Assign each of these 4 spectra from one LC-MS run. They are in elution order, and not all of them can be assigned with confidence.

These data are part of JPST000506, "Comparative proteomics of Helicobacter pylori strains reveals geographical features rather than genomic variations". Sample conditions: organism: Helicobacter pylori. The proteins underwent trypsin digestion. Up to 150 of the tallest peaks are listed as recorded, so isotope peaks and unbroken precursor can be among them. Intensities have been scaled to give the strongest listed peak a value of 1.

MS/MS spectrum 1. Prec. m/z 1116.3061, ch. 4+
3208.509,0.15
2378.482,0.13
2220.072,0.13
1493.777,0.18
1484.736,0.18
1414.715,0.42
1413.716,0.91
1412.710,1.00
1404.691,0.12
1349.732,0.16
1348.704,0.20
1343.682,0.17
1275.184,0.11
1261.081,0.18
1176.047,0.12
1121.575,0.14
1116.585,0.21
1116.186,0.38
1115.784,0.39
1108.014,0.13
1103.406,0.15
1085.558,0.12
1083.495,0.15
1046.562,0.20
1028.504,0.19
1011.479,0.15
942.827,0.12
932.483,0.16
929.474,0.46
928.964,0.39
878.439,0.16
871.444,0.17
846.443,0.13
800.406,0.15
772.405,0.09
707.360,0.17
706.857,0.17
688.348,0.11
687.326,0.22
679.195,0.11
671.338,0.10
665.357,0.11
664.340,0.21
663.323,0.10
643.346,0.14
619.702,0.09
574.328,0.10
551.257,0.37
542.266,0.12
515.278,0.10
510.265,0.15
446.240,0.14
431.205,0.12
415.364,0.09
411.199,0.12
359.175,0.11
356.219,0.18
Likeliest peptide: EILFANLETADNYYSSLQSEHINSPLVPEAMLALGQAHM(ox)K as its M+1 isotope
Est. probability: 0.30
Lower-ranked matches: EILFANLETADNYYSSLQSEHIN(deam)SPLVPEAMLALGQAHM(ox)K (0.15); EILFAN(deam)LETADNYYSSLQSEHINSPLVPEAMLALGQAHM(ox)K (0.05); something unlisted (0.50)
Either deamidation, or the instrument picked a heavier isotope.
Marked peaks (first sequence): 1412.710 = y_13; 1413.716 = y_13+i; 1414.715 = y_13+2i; 687.326 = y_6; 1348.704 = y_13-CH4SO; 1261.081 = b_22-H2O²⁺; 1493.777 = y_14-H2O; 356.219 = b_3; 707.360 = y_13²⁺+i; 706.857 = y_13²⁺; 871.444 = y_8; 800.406 = y_7; 446.240 = internal LFAN; 1085.558 = b_10-NH3; 431.205 = y_3; 542.266 = internal PEAML; 671.338 = b_6-NH3; 574.328 = b_5

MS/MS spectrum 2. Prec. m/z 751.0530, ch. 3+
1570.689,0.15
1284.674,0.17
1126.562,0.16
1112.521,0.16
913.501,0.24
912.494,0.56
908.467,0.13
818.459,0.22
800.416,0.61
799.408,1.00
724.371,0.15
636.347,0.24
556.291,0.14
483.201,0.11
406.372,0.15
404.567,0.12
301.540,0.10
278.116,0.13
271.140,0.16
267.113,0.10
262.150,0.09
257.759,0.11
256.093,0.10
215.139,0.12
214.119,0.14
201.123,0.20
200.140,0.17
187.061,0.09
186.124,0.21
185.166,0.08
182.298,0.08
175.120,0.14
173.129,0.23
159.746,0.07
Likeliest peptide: NVGLYTYGVGTDVLYNIFSR
Est. probability: 0.90
Error: +2.3 ppm
Order not fixed by the main ion series: N1-V2, L4-V9, G10-V13, N16-F18
Marked peaks: 799.408 = y_6; 800.416 = y_6+i; 912.494 = y_7; 913.501 = y_7+i; 636.347 = y_5; 186.124 = a_2; 1284.674 = y_11; 271.140 = b_3; 214.119 = b_2; 175.120 = y_1; 278.116 = internal YN; 262.150 = y_2

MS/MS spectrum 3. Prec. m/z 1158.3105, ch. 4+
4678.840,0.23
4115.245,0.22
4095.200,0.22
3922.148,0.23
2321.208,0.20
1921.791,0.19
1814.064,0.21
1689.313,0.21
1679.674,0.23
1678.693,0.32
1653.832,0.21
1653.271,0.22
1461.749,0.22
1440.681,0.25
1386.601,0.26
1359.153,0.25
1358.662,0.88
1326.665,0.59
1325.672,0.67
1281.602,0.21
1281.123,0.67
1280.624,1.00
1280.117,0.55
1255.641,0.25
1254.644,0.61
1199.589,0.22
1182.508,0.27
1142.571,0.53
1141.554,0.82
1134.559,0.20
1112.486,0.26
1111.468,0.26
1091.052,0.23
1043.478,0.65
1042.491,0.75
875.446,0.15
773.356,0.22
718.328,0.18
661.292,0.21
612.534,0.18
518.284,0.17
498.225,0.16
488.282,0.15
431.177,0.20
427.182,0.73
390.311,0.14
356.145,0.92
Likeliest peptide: AQIGEWEEVVIAPEEAYGVYESSYLQEVPRDQ(deam)FEGIELEK
Est. probability: 0.75
Lower-ranked matches: AQIGEWEEVVIAPEEAYGVYESSYLQ(deam)EVPRDQFEGIELEK (0.05); something unlisted (0.20)
The fragments leave the site open.
Marked peaks (first sequence): 1280.624 = y_21²⁺; 356.145 = internal PEE; 1358.662 = y_23²⁺; 1141.554 = b_10; 1042.491 = b_9; 427.182 = internal APEE; 1325.672 = b_12; 1281.123 = y_21²⁺+i; 1254.644 = b_11; 1326.665 = b_12+i; 1255.641 = b_11+i; 1359.153 = y_23²⁺+i; 1091.052 = y_18²⁺; 1461.749 = y_12; 1653.271 = y_28²⁺; 1134.559 = y_19²⁺; 518.284 = y_4

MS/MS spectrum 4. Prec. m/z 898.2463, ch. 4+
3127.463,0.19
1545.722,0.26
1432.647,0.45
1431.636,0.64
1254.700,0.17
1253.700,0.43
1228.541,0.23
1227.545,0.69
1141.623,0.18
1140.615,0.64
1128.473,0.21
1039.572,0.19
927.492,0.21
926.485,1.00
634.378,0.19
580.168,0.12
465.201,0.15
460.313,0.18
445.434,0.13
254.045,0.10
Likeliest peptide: (fo)-MDFLNDHINVFGLIAALVILVLTIYESSSLIK
Est. probability: 0.25
Lower-ranked matches: something unlisted (0.75)
Marked peaks: 926.485 = y_8; 1227.545 = b_10; 1140.615 = y_10; 1431.636 = b_12; 1432.647 = b_12+i; 1253.700 = y_11; 1228.541 = b_10+i; 927.492 = y_8+i; 1128.473 = b_9; 634.378 = y_6; 1039.572 = y_9; 460.313 = y_4; 1141.623 = y_10+i; 1254.700 = y_11+i